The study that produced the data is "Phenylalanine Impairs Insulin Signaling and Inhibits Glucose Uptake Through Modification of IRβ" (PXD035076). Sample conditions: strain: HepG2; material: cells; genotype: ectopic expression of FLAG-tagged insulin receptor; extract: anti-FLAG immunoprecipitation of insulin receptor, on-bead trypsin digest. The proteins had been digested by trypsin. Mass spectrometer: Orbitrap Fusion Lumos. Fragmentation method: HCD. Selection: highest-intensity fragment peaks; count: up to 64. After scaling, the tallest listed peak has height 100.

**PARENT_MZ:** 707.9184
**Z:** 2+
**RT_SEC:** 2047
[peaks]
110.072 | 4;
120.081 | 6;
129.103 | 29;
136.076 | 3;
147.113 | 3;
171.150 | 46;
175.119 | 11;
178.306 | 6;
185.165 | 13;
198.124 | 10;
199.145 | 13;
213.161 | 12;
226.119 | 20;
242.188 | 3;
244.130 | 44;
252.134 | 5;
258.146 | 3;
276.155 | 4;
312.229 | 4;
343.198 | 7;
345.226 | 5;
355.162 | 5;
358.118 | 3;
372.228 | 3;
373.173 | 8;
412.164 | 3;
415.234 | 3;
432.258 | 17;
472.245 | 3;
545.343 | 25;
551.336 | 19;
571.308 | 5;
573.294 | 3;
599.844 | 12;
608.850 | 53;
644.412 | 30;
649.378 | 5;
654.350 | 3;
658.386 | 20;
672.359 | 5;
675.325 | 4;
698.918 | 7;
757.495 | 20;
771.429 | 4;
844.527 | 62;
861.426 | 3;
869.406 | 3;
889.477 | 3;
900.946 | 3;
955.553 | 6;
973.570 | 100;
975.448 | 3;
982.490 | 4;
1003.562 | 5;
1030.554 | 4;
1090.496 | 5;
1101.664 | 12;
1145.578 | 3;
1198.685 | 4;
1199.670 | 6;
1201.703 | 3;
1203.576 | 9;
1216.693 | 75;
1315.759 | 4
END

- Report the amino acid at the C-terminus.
  Arginine, R.

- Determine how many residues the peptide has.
  Peptide length = 13 residues.

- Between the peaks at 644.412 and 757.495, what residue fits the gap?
  Spacing 113.083 -> leucine or isoleucine (L/I), residue mass 113.084.

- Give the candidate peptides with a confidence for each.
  {"VVN(+0.98)KESLVISGLR": "confident"}

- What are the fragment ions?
  171.150 [a2]; 175.119 [y1]; 185.165 [int. LV-CO]; 199.145 [b2]; 213.161 [int. LV]; 244.130 [int. N(+0.98)K]; 258.146 [int. KE]; 343.198 [int. VN(+0.98)K]; 345.226 [y3]; 355.162 [int. N(+0.98)KE-H2O]; 373.173 [int. N(+0.98)KE]; 415.234 [y4-NH3]; 432.258 [y4]; 472.245 [int. VN(+0.98)KE]; 545.343 [y5]; 551.336 [y10++]; 571.308 [b5]; 599.844 [y11-H2O++]; 608.850 [y11++]; 644.412 [y6]; 649.378 [y12-H2O++]; 658.386 [y12++]; 698.918 [precursor-H2O++]; 757.495 [y7]; 771.429 [b7]; 844.527 [y8]; 955.553 [y9-H2O]; 973.570 [y9]; 1101.664 [y10]; 1198.685 [y11-H2O]; 1199.670 [y11-NH3]; 1216.693 [y11]; 1315.759 [y12]

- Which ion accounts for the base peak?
  m/z 973.570: y9, the last 9 residues (ESLVISGLR), charge 1+.

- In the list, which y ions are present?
  y1, y3, y4, y5, y6, y7, y8, y9, y10, y11 and y12.

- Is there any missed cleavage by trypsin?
  1 missed, following K4.